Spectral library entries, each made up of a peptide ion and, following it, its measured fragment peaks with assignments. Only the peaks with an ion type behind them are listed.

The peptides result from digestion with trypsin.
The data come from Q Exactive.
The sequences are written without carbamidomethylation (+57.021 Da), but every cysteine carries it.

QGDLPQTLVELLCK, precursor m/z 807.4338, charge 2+
129.102 12 y1-H2O
130.086 11 y1-NH3
133.043 14 immonium C(cam)
147.113 16 y1
169.061 9 b2-NH3
186.088 13 b2
226.119 33 PQ internal
283.104 49 b3-H2O
284.088 14 b3-NH3
301.114 100 b3
307.143 48 y2
309.156 10 PQT-H2O internal
314.207 8 TLV internal
327.167 26 PQT internal
396.188 10 b4-H2O
414.199 8 b4
420.227 27 y3
533.311 11 y4
539.318 8 PQTLV internal
662.354 12 y5
668.361 8 PQTLVE internal
761.423 29 y6
975.554 30 y8
1200.665 42 y10
Confidence: 99%

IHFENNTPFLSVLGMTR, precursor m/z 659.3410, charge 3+
159.113 6 SV-CO internal
173.129 6 LS-CO internal
175.119 26 y1
187.108 4 SV internal
201.124 5 LS internal
217.134 45 PF-CO internal
223.155 5 a2
245.128 32 PF internal
251.150 35 b2
259.140 4 y2-NH3
276.166 6 y2
358.213 6 PFL internal
398.219 16 b3
407.208 5 y3
445.244 3 PFLS internal
464.229 100 y4
527.262 4 b4
560.285 4 y5-NH3
577.313 89 y5
641.304 6 b5
676.382 24 y6
738.319 4 b6-NH3
755.347 19 b6
763.414 61 y7
838.383 18 b7-H2O
856.395 42 b7
858.486 4 y8-H2O
876.496 32 y8
1023.564 14 y9
1100.514 13 b9
1120.618 34 y10
1282.619 4 b11-H2O
Confidence: 99%